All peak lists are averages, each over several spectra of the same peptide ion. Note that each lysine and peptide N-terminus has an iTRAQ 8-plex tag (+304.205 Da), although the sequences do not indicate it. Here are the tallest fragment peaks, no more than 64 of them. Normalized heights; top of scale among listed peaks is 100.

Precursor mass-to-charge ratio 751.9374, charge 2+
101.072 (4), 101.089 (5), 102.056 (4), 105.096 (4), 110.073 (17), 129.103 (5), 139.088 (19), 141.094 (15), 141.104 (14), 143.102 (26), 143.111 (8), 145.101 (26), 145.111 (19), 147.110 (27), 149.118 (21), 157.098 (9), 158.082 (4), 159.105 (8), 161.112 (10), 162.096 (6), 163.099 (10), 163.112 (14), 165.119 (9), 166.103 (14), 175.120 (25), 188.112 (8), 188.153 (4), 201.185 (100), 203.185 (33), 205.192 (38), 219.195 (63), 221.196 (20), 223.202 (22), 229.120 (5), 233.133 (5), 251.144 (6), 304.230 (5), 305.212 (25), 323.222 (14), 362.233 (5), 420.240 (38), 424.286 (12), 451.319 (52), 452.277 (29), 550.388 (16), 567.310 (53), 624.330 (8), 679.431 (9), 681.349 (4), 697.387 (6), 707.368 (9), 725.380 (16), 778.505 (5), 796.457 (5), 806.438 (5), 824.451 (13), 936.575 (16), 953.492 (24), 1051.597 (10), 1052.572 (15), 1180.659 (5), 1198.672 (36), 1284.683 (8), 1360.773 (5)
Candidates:
* FDGTVEVK 0.99
Elemental formula: C54[13C]14H111N15[15N]2O20
Calculated mass: 1501.8602 Da
Matched intensity: 27%
Bonds covered: 7 of 7
Protein match: Glyceraldehyde-3-phosphate dehydrogenase A (gapA, P0A9B2)
Taxon: Escherichia coli
Order not fixed by the main ion series: none
Fragment matches:
E immonium	102.056
tag ion	305.212
a1	424.286
y1	451.319
y2	550.388
b2	567.310
b3	624.330
y3	679.431
a4	697.387
b4-H2O	707.368
b4	725.380
y4	778.505
a5	796.457
b5-H2O	806.438
b5	824.451
y6	936.575
b6	953.492
y7	1051.597

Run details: Sampled organism(s): Escherichia coli. Fragmentation was done with HCD.